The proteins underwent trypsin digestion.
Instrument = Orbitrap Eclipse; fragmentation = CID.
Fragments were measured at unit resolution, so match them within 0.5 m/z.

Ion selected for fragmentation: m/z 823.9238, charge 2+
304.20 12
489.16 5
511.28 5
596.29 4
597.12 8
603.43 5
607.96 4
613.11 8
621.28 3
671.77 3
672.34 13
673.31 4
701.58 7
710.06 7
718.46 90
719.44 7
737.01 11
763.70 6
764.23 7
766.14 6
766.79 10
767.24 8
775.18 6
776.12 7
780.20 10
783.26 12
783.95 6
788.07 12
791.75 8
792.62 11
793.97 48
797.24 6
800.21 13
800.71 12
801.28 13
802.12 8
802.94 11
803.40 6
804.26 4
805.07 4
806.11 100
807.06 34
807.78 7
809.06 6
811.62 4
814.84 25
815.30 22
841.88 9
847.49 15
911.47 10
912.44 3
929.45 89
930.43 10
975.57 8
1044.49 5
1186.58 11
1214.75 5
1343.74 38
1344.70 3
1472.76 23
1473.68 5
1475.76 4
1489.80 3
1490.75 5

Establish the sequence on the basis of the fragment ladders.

Given a precursor m/z of 823.9238 and a charge of 2+, the neutral mass equals 1645.833 Da.

y ladder, read from the C-terminal end, beginning with water plus a proton (19.018):
y2 304.20: +285.18 = a gap consistent with E + R, or V + W
y 672.34: +368.14 = a gap, left open
y 929.45: +257.11 = a gap consistent with A + W, or C(+57.02) + P, or E + Q, or R + T
y 1044.49: +115.04 = D
y 1186.58: +142.09 = maybe A + A
Subtract the last y ion from the whole peptide (MH+): 460.26 = R with the terminal +304.21

The b series goes from the N-terminus, and its starting value is a proton (1.007):
b 603.43: +602.42 = a gap, left open
b 718.46: +115.03 = D
b 847.49: +129.03 = E
b 975.57: +128.08 = Q
b 1214.75: +239.18 = a gap, left open
b 1343.74: +128.99 = E
b 1472.76: +129.02 = E
What is left from the last b ion to MH+ less water: 156.07 = R

From these steps alone: (tmtpro)-R{142.09}DEQ{239.18}EER.

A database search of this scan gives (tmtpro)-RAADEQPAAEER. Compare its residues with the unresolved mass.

- AA: calculated 142.074, observed 142.09
- PAA: calculated 239.127, observed 239.18
Peptide mass: 1645.834 Da (calculated).

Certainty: 0.99
Annotated peaks: 304.20 y2; 603.43 b3; 672.34 y6; 673.31 y6 iso1; 718.46 b4; 719.44 b4 iso1; 737.01 b11++; 814.84 p-H2O++; 847.49 b5; 911.47 y8-H2O; 929.45 y8; 930.43 y8 iso1; 975.57 b6; 1044.49 y9; 1186.58 y11; 1214.75 b9; 1343.74 b10; 1344.70 b10 iso1; 1472.76 b11; 1473.68 b11 iso1